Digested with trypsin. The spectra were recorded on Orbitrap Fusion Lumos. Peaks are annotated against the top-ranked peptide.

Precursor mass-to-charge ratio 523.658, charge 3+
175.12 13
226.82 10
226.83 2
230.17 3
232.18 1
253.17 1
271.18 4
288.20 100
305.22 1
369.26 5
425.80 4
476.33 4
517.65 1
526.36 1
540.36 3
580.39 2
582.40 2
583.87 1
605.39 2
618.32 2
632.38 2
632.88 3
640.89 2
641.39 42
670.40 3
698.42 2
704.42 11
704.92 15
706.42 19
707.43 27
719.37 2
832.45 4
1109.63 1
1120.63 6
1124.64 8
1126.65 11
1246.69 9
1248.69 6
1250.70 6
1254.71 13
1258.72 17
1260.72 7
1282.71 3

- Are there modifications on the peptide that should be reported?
  Yep: a TMTpro tag on the N-terminus and a TMTpro tag on K1.

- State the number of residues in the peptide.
  The peptide has 8 residues.

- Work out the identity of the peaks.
  y1 +R	175.12
y2 +I	288.20
y5 +QSD	618.32
y6 +T	719.37
y7 +L	832.45
b1++ +(tmtpro)-K(tmtpro)	369.26
b2++ +L	425.80
b3++ +T	476.33
b4++ +Q	540.36
b5++ +S	583.87
b6++ +D	641.39
y2-NH3	271.18
b6-H2O++	632.38
b6-NH3++	632.88
prec-H2O+++	517.65
cleaved tag	305.22

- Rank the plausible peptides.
  (tmtpro)-K(tmtpro)LTQSDIR - firm

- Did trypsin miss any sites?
  1; cleavage was missed after K1.

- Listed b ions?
  b1, b2, b3, b4, b5 and b6.

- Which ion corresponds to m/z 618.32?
  The signal at m/z 618.32 is annotated y5: the last 5 residues (QSDIR), charge 1+.

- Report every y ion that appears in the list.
  y1, y2, y5, y6 and y7.